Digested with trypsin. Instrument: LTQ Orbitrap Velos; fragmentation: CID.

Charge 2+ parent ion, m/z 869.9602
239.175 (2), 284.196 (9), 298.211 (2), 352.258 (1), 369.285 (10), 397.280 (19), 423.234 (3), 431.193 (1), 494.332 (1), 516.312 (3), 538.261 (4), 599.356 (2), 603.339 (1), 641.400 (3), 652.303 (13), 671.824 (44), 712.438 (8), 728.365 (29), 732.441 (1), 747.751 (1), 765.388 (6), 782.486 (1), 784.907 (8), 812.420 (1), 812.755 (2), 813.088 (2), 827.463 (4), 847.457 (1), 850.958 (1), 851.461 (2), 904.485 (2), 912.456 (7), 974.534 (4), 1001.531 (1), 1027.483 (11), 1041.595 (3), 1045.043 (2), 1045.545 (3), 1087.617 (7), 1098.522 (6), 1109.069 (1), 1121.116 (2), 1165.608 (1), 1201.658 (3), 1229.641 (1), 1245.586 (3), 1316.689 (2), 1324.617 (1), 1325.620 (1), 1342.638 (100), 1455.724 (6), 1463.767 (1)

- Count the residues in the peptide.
  It contains 15 residues.

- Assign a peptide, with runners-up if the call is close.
  - VAILPFADFINDFTR, 99%

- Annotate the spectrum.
  1342.638 = y11; 671.824 = y11++; 728.365 = y12++; 397.280 = b4; 652.303 = y5; 1027.483 = y8; 369.285 = a4; 284.196 = b3; 712.438 = b7; 784.907 = y13++; 1087.617 = b10; 912.456 = y7; 765.388 = y6; 1098.522 = y9; 1455.724 = y12; 538.261 = y4; 827.463 = b8; 974.534 = b9; 641.400 = b6; 1245.586 = y10; 423.234 = y3; 1201.658 = b11; 1316.689 = b12; 298.211 = internal AIL; 431.193 = internal PFAD; 494.332 = b5; 1463.767 = b13; 1325.620 = y11-NH3

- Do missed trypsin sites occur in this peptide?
  The peptide contains none.

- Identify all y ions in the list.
  y3, y4, y5, y6, y7, y8, y9, y10, y11, y12 and y13.